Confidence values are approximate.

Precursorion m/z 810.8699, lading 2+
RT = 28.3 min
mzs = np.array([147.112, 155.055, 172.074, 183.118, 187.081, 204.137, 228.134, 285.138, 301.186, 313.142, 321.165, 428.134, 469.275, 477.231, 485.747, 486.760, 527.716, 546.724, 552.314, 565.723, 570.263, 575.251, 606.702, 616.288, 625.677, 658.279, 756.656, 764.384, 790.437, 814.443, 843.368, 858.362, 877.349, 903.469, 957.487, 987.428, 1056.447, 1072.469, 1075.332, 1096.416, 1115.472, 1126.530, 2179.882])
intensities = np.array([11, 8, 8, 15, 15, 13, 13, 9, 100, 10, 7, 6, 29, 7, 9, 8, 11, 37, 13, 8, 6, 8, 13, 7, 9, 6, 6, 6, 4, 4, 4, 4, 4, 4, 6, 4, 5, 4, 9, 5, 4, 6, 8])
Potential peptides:
* INGEDAGSNFM(+15.99)PAPGK | 0.90
Formula: C68H105N19O25S; Calculated monoisotopic mass: 1619.7250 Da; Error: +0.2 ppm; Cleavages seen: 6 of 15; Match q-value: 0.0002; Measured neutral mass: 1619.725 Da; Order not shown by the fragments: I1-N2, G3-N9, F10-M11, P12-A13
Peak assignments: 147.11 y1; 204.14 y2; 228.13 b2; 301.19 y3; 469.28 y5; 552.31 y6-CH4SO; 858.36 b9; 987.43 b10-H2O

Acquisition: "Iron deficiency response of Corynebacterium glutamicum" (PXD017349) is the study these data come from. The specimen is from Corynebacterium glutamicum ATCC 13032. Sample conditions: strain: ATCC 13032; genotype: wild type; material: cells; medium: glucose minimal medium; time: late exponential phase; treatment: regular iron; dose: 36 µM iron. The peptides result from digestion with trypsin. MS used: TripleTOF 6600.